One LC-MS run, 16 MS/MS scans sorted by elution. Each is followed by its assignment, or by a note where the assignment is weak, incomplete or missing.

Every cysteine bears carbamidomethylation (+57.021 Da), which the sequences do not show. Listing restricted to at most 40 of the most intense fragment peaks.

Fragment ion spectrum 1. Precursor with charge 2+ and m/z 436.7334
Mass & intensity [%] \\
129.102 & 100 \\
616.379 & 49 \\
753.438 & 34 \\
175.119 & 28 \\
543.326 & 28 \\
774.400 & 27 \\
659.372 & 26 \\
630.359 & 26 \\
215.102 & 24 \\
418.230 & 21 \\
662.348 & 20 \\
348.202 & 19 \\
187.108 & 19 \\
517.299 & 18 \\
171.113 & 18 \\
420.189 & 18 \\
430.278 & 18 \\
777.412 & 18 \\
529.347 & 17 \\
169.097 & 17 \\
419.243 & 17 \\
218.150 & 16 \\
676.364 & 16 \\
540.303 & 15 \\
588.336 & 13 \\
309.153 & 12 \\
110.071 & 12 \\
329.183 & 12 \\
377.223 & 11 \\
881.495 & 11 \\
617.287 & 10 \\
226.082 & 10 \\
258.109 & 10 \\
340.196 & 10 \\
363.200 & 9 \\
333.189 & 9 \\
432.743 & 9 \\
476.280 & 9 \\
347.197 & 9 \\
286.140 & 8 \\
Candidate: NQSPLGTR
Estimated probability: 0.90
Could also be: none
Mods: none; Molecular formula: C35H61N13O13; Taxon: Mycobacterium tuberculosis
Marked peaks:
y1 175.119
y3 333.189
y5 543.326
y6 630.359
b2-NH3 226.082
Looks chimeric with: TKPTQHSVAALR (3+), giving y4 430.278, y5 529.347, y6 616.379, y7 753.438, y8 881.495

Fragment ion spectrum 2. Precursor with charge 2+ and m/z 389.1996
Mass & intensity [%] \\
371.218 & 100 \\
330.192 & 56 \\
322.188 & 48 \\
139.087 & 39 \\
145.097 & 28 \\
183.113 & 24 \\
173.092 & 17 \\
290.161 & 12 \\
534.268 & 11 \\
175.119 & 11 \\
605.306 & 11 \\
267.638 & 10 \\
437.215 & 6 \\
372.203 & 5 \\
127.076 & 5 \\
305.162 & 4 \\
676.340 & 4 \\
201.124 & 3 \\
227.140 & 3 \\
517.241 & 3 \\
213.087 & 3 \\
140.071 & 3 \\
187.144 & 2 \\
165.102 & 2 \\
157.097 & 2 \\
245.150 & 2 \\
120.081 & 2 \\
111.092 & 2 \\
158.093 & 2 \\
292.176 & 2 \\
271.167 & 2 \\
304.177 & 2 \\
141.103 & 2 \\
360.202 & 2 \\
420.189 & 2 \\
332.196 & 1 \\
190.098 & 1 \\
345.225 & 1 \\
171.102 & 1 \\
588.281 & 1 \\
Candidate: TAAPDFR
Estimated probability: 0.99
Could also be: none
Mods: none; Molecular formula: C34H52N10O11; Taxon: Mycobacterium tuberculosis
Marked peaks:
y1 175.119
y2 322.188
y3 437.215
y4 534.268
y4++ 267.638
y5 605.306
y6 676.340
b2 173.092
y1-NH3 158.093
y2-H2O 304.177
y2-NH3 305.162
y3-NH3 420.189
y4-NH3 517.241
y5-NH3 588.281
a2 145.097
immonium F 120.081

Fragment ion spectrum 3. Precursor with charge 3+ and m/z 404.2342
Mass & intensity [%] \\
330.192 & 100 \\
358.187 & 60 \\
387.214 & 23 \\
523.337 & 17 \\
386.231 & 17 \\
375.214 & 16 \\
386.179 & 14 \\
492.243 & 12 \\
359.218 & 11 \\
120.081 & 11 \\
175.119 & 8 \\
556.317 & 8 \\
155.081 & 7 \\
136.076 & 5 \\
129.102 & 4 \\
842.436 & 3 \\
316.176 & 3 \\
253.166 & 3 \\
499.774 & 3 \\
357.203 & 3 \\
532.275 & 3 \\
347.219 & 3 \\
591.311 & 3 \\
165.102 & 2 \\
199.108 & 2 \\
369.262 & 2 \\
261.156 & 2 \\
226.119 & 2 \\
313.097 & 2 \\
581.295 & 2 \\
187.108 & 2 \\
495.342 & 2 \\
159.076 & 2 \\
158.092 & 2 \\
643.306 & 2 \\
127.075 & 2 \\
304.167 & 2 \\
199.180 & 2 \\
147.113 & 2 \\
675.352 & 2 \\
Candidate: VLRPGPVSTER
Estimated probability: 0.99
Could also be: none
Mods: none; Molecular formula: C52H91N17O16; Taxon: Mycobacterium tuberculosis
Marked peaks:
y1 175.119
y4 492.243
y5 591.311
y8 842.436
y9++ 499.774
y10++ 556.317
b3 369.262
b5 523.337
y1-NH3 158.092
b5-H2O++ 253.166
a5 495.342

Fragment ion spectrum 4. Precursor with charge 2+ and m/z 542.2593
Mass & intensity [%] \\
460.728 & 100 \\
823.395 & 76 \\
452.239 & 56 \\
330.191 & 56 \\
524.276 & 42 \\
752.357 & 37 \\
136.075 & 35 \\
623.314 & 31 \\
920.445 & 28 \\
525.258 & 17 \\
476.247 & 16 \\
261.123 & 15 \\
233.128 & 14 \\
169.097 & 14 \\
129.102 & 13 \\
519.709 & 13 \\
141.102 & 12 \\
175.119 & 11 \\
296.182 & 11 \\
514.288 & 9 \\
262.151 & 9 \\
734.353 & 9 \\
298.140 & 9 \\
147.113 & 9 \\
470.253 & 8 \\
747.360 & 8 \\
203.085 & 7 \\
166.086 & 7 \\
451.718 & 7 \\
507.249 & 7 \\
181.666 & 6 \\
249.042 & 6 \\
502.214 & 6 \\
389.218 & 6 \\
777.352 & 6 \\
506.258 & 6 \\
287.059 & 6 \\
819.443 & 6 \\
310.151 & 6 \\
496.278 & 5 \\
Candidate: YPAEFSGGQK
Estimated probability: 0.99
Could also be: none
Mods: none; Molecular formula: C49H70N12O16; Taxon: Mycobacterium tuberculosis
Marked peaks:
y1 147.113
y4 389.218
y5 476.247
y6 623.314
y7 752.357
y8 823.395
y9 920.445
y9++ 460.728
b2 261.123
y1-H2O 129.102
y7-H2O 734.353
y9-H2O++ 451.718
a2 233.128
int. PA-CO 141.102
int. PA 169.097
int. PAE 298.140
immonium Y 136.075

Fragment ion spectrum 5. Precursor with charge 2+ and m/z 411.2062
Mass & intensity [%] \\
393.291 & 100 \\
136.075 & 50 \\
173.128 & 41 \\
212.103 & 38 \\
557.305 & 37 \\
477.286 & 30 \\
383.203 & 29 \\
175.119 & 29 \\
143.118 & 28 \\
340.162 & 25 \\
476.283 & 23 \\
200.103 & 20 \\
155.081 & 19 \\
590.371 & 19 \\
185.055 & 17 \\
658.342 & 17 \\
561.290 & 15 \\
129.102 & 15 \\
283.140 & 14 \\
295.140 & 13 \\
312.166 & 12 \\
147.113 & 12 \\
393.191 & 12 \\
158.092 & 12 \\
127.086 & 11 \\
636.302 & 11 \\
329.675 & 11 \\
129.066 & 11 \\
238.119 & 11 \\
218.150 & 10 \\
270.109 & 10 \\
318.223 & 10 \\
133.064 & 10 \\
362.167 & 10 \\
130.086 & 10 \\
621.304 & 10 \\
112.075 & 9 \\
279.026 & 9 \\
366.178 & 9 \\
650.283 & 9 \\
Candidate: YPDGLEK
Estimated probability: 0.90
Could also be: none
Mods: none; Molecular formula: C37H56N8O13; Taxon: Mycobacterium tuberculosis
Marked peaks:
y1 147.113
y5 561.290
y6 658.342
y6++ 329.675
y1-H2O 129.102
y1-NH3 130.086
immonium Y 136.075

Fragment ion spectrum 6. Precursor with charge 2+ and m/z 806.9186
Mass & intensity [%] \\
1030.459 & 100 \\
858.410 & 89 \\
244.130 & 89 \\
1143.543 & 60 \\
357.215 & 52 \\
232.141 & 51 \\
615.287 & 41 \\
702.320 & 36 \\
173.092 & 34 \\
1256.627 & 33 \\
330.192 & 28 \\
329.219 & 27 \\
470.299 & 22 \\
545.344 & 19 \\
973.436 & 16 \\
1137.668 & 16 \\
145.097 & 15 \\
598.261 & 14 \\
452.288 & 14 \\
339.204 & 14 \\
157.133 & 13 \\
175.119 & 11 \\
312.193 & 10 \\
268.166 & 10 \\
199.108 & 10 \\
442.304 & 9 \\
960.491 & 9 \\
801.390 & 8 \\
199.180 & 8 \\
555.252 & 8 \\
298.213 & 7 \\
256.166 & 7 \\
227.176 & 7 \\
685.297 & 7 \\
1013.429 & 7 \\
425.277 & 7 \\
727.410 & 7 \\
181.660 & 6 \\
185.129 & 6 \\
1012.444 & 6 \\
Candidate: TAAILIGDGVSPGNDGR
Estimated probability: 0.99
Could also be: none
Mods: none; Molecular formula: C67H113N21O25; Taxon: Mycobacterium tuberculosis
Marked peaks:
y1 175.119
y2 232.141
y6 615.287
y7 702.320
y8 801.390
y9 858.410
y10 973.436
y11 1030.459
y12 1143.543
y13 1256.627
b2 173.092
b3 244.130
b4 357.215
b5 470.299
y6-NH3 598.261
y7-NH3 685.297
y11-H2O 1012.444
y11-NH3 1013.429
b4-H2O 339.204
b5-H2O 452.288
a2 145.097
a4 329.219
a5 442.304
int. AI-CO 157.133
int. AI 185.129
int. IL-CO 199.180
int. IL 227.176
int. AAI 256.166
int. AIL 298.213

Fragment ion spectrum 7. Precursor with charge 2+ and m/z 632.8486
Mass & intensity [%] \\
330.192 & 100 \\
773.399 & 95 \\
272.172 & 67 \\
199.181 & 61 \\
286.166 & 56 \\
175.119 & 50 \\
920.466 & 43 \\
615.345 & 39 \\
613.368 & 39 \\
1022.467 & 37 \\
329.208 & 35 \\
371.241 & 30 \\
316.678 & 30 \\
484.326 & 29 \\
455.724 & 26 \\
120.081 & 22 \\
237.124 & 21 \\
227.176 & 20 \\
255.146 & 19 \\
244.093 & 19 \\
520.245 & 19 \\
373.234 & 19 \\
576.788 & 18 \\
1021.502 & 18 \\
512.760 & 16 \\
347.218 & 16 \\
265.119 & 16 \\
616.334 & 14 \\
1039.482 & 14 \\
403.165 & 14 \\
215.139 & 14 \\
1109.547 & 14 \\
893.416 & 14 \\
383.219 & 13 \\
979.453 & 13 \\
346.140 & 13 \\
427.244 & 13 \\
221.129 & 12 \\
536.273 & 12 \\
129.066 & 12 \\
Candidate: TYLATVTGSVPR
Estimated probability: 0.90
Could also be: none
Mods: none; Molecular formula: C56H93N15O18; Taxon: Mycobacterium tuberculosis
Marked peaks:
y1 175.119
y2 272.172
y3 371.241
b2 265.119
y2-NH3 255.146
a2 237.124
Looks chimeric with: AGDTFCEIVPR (2+), giving b2 129.066, b3 244.093, y4 484.326, y5 613.368, y6 773.399, y7 920.466

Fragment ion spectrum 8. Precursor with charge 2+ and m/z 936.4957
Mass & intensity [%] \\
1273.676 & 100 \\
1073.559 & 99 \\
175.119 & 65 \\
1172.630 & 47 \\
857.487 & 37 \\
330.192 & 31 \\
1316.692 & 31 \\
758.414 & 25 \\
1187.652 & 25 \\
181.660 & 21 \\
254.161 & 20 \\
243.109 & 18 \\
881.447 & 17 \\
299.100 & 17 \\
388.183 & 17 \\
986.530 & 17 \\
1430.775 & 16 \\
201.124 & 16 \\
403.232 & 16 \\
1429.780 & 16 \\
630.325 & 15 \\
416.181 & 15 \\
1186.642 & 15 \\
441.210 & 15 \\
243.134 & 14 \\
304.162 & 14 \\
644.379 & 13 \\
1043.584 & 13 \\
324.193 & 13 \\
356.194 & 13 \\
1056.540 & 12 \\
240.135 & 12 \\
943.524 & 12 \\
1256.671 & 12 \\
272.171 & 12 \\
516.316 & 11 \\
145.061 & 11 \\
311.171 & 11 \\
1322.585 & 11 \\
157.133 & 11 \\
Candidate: IANGSGVTVSEVNQLVER
Estimated probability: 0.99
Could also be: none
Mods: none; Molecular formula: C78H134N24O29; Taxon: Mycobacterium tuberculosis
Marked peaks:
y1 175.119
y2 304.162
y3 403.232
y4 516.316
y5 644.379
y6 758.414
y7 857.487
y8 986.530
y9 1073.559
y10 1172.630
y11 1273.676
y13 1429.780
b4 356.194
y9-NH3 1056.540
a2 157.133
int. GS 145.061
int. VT 201.124
int. NQ 243.109
y13 M+1 1430.775

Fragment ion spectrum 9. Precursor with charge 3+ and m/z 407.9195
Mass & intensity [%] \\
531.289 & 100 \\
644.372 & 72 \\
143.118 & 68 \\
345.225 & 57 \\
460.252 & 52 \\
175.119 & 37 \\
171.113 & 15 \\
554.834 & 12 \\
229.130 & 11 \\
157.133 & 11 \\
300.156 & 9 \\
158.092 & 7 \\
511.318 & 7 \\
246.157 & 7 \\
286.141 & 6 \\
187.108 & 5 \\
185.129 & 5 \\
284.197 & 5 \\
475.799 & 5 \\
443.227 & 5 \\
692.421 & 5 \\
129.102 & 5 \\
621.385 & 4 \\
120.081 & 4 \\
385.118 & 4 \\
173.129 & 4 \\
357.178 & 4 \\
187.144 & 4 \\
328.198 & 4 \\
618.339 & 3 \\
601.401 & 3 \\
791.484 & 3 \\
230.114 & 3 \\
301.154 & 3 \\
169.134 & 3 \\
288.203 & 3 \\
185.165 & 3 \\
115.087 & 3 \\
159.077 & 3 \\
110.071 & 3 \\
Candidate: ISAAAVAPRPIR
Estimated probability: 0.90
Could also be: none
Mods: none; Molecular formula: C54H96N18O14; Taxon: Mycobacterium tuberculosis
Marked peaks:
y1 175.119
y2 288.203
y9++ 475.799
y10++ 511.318
y11++ 554.834
y1-NH3 158.092
y5-NH3 621.385
y6-NH3 692.421
y7-NH3 791.484
a2 173.129

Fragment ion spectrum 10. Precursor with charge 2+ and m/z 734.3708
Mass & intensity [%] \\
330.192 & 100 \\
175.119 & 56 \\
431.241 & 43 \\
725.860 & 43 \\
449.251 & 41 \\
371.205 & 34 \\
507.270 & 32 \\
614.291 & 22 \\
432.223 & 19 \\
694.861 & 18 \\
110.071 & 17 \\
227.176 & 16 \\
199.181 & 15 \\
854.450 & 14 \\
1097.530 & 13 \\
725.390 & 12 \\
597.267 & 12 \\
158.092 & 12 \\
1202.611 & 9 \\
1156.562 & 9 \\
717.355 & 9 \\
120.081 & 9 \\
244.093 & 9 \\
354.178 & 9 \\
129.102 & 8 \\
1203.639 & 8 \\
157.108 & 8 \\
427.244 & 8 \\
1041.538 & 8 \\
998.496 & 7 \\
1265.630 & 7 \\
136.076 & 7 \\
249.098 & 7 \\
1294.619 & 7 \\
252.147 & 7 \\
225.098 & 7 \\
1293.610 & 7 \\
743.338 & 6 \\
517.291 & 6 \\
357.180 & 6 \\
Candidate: RVDQDELAAASHR
Estimated probability: 0.99
Could also be: none
Mods: none; Molecular formula: C59H98N22O22; Taxon: Mycobacterium tuberculosis
Marked peaks:
y1 175.119
y8 854.450
y10 1097.530
b3 371.205
b5 614.291
b6 743.338
b9 998.496
b11 1156.562
b12 1293.610
y1-H2O 157.108
y1-NH3 158.092
y12-NH3 1294.619
b3-NH3 354.178
b5-NH3 597.267
a12 1265.630
precursor-NH3++ 725.860
immonium H 110.071

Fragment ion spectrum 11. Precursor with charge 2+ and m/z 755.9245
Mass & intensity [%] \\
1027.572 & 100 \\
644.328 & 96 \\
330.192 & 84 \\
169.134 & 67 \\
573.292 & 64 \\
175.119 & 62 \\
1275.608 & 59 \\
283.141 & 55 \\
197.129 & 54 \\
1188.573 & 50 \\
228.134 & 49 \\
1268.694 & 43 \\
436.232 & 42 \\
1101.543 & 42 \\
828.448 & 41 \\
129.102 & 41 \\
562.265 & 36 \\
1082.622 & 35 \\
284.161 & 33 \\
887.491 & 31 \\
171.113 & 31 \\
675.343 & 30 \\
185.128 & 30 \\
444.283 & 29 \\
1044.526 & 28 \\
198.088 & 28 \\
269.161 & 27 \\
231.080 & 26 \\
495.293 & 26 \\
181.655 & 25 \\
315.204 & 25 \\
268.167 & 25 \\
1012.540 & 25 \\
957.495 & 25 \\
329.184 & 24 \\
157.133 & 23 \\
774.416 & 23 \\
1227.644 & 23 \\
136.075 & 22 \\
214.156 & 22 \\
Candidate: IAVAEPVAVVGIGCR
Estimated probability: 0.75
Could also be: QLPGQVLVLGGGESR via the M+1 peak - 0.10
Different peptides fit this precursor.
Marked peaks, taking the likeliest candidate:
y1 175.119
y10 1027.572
y12 1227.644
b2 185.128
y6-NH3 644.328
a2 157.133
int. GIG 228.134
int. PVA 268.167

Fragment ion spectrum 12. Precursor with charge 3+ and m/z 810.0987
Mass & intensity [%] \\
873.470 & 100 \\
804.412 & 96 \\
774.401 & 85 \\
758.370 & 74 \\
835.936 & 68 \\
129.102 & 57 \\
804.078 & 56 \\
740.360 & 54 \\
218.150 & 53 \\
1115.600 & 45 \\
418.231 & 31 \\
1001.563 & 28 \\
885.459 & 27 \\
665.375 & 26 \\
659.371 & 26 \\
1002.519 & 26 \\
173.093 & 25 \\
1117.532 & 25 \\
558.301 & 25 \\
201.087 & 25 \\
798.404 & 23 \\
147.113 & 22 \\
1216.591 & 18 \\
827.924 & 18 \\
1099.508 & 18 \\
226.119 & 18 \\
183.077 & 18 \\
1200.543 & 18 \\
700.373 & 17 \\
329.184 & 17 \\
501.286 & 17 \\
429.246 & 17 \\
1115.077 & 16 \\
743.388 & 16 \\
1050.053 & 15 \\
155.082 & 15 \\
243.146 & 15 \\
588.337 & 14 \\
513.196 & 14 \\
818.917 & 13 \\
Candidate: RVVVSKDDTVIVDGGGTAEAVANR
Estimated probability: 0.60
Could also be: none
Marked peaks:
y12 1117.532
y13 1216.591
b18++ 885.459
y12-H2O 1099.508
precursor-H2O+++ 804.078
precursor-NH3+++ 804.412
Looks chimeric with: EAEGGSKVPEDTLNKVDAAVAEAK (3+), giving y1 147.113, b2 201.087, y2 218.150, y4 418.231, y6 588.337, y7 659.371, b8 758.370, y8 774.401, y9 873.470, y10 1001.563, y11 1115.600, b12 1200.543

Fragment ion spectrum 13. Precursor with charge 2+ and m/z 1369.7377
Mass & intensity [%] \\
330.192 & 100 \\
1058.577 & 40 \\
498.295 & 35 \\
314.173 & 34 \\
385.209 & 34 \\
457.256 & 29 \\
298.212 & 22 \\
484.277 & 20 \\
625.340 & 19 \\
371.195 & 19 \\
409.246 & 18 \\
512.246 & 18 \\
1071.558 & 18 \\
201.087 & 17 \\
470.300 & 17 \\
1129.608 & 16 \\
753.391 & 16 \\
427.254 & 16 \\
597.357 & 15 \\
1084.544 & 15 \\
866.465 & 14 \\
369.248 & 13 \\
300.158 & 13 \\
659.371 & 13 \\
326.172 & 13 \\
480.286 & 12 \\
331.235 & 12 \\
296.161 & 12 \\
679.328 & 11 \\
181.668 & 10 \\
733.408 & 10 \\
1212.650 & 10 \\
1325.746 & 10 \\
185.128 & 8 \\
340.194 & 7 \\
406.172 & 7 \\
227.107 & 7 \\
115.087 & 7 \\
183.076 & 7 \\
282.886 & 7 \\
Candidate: EALLAVPGSAAQIQLM(+15.99)APLDESSVIAK
Estimated probability: 0.90
Could also be: none
Mods: oxidation on M16; Molecular formula: C120H204N30O40S; Taxon: Mycobacterium tuberculosis
Marked peaks:
y3 331.235
y7 733.408
y10 1058.577
y11 1129.608
y21++ 1071.558
b2 201.087
b3 314.173
b4 427.254
b5 498.295
b6 597.357
y12-CH4SO 1212.650
b2-H2O 183.076
b3-H2O 296.161
b4-H2O 409.246
b5-H2O 480.286
a5 470.300
int. ALL 298.212
int. PLD 326.172
int. ALLA 369.248
int. PGSAAQ 512.246

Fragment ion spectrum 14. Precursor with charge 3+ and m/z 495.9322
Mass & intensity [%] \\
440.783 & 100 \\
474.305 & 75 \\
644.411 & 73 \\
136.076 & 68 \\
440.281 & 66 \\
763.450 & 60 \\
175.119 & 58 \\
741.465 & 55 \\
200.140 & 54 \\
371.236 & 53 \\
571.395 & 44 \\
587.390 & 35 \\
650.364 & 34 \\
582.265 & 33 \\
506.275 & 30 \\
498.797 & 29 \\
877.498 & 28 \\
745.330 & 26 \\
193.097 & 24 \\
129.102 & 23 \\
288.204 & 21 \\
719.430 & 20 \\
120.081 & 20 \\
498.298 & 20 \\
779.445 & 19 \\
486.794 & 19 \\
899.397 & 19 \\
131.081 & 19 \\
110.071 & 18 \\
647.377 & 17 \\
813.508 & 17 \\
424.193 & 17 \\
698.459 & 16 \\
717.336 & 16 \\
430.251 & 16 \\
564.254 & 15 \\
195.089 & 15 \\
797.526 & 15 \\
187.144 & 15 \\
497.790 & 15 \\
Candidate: SAAGHSAYPGLSVLR
Estimated probability: 0.99
Could also be: none
Mods: none; Molecular formula: C65H104N20O20; Taxon: Mycobacterium tuberculosis
Marked peaks:
y1 175.119
y2 288.204
y4 474.305
y5 587.390
y6 644.411
y7 741.465
y7++ 371.236
b5 424.193
b7 582.265
b8 745.330
b10 899.397
b7-H2O 564.254
a2 131.081
a8 717.336
int. GH 195.089
immonium H 110.071
immonium Y 136.076

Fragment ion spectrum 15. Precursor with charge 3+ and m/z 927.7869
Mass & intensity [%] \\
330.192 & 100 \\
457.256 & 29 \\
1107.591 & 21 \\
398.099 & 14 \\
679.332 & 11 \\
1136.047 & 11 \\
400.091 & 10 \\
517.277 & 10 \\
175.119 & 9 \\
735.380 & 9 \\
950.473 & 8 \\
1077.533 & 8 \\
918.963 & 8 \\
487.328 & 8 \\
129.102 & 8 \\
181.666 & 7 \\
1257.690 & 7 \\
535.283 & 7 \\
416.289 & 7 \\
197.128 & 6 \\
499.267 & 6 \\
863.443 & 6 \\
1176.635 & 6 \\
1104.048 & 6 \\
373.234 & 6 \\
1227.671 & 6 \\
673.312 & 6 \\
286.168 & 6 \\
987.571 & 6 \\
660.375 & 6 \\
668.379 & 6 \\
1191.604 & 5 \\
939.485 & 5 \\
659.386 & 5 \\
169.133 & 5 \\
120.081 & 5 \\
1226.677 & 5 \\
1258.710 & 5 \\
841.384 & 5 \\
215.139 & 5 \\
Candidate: M(+15.99)ESAGIAVDLPM(+15.99)LTELQSQFGDQIR
Estimated probability: 0.60
Could also be: none
Marked peaks:
y1 175.119
y6 735.380
y7 863.443
y8 950.473
y10 1191.604
b10-CH4SO 939.485
immonium F 120.081

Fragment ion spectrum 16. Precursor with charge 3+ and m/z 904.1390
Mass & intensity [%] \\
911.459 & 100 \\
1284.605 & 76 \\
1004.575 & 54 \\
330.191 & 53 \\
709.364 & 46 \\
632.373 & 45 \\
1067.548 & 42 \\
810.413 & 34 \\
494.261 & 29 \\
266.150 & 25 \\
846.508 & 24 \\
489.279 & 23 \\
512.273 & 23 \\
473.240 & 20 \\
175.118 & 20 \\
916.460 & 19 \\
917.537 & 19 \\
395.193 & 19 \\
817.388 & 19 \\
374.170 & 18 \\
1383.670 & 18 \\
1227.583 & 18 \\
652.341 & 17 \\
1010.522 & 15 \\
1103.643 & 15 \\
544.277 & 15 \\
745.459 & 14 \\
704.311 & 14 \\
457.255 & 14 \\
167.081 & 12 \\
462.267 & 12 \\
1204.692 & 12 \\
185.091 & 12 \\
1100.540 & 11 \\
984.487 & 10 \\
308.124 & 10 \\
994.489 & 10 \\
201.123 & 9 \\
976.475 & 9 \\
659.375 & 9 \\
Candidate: YGSLPLSFEPSEAQTVSATLGLSSLR
Estimated probability: 0.90
Could also be: none
Mods: none; Molecular formula: C120H192N30O41; Taxon: Mycobacterium tuberculosis
Marked peaks:
y1 175.118
y4 462.267
y6 632.373
y7 745.459
y8 846.508
y9 917.537
y10 1004.575
y11 1103.643
y12 1204.692
b3 308.124
b9 994.489
b9-H2O 976.475
int. FEP 374.170
Looks chimeric with: IDPSVPFEVACLVGCGVTTGYGSAVR (3+), giving y5 489.279, b5 512.273, y6 652.341, y7 709.364, y8 810.413, y9 911.459, y10 1010.522, y11 1067.548, y12 1227.583, y13 1284.605, y14 1383.670

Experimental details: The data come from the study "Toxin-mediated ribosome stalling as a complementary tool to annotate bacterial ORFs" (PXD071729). organism=Mycobacterium tuberculosis H37Rv. Cultures induced with anhydrotetracycline 36 h, labelled with azidohomoalanine 12 h; newly synthesized proteins captured on alkyne click-chemistry resin, on-column trypsin digestion; label-free LC-MS/MS on Orbitrap Eclipse. Cleaved with trypsin. Instrument used: Orbitrap Eclipse.